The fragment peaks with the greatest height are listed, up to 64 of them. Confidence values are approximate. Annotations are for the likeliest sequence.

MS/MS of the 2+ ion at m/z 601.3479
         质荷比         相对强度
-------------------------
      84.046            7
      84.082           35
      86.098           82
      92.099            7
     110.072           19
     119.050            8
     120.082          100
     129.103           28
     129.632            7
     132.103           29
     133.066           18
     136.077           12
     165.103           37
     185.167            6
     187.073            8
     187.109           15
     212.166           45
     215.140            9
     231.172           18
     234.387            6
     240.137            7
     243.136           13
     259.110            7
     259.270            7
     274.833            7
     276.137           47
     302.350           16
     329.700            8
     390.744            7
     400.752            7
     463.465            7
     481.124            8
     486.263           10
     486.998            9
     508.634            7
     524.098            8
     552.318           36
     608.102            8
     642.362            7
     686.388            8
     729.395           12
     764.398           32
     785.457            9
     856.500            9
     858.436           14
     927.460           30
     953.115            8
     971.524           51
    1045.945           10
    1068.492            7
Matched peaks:
84.046  Imm-E-H2O
86.098  Imm-L/I
132.103  y1
215.140  a2
231.172  y2
243.136  b2
686.388  b6
785.457  b7
856.500  b8
971.524  b9
Peptide call: IESRTVVADVL
Confidence: 0.99
Runners-up: n/a
Chemical formula: C52H92N14O18; Mass error: +8.2 ppm; Intensity explained: 26%; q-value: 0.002; Protein's organism: Homo sapiens; Precursor neutral mass: 1200.681 Da; Order not fixed by the main ion series: I1-E2, S3-V6

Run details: The sample was taken from Homo sapiens. Sample conditions: strain: HAP1; material: cultured cells; extract: HLA class I immunopeptides (W6/32 immunoprecipitation). The peptides were not produced by a protease digestion step. Which instrument and fragmentation? Q Exactive HF and HCD.